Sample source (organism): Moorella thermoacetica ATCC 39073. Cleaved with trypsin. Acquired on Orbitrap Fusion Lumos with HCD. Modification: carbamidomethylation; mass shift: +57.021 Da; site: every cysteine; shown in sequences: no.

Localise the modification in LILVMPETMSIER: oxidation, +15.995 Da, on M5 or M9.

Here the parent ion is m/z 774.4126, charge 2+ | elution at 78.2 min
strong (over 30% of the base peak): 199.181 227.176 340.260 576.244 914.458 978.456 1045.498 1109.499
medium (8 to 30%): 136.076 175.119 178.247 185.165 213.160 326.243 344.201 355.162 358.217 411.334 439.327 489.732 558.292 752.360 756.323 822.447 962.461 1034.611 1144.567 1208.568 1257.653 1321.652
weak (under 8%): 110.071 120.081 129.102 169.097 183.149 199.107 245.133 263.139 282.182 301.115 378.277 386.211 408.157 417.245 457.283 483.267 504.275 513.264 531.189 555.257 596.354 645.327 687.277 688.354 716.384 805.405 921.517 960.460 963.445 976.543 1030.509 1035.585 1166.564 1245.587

Putting the modification on M9 matches y(8)^2 at 489.732, y(6) at 752.360 and y(8) at 978.456; putting it on M5 does not. The peptide is LILVMPETM(+15.99)SIER, with the modification on M9.

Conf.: confident, 99%
Fragment assignments:
| m/z | ion |
|---|---|
| 175.119 | y(1) |
| 185.165 | internal LV-CO |
| 199.181 | a(2) |
| 213.160 | internal LV |
| 227.176 | b(2) |
| 326.243 | internal ILV |
| 340.260 | b(3) |
| 344.201 | internal LVM |
| 411.334 | a(4) |
| 417.245 | y(3) |
| 439.327 | b(4) |
| 457.283 | internal ILVM |
| 489.732 | y(8)^2 |
| 504.275 | y(4) |
| 555.257 | y(9)^2 |
| 752.360 | y(6) |
| 914.458 | y(8)-CH4SO |
| 978.456 | y(8) |
| 1045.498 | y(9)-CH4SO |
| 1109.499 | y(9) |
| 1144.567 | y(10)-CH4SO |
| 1208.568 | y(10) |
| 1257.653 | y(11)-CH4SO |
| 1321.652 | y(11) |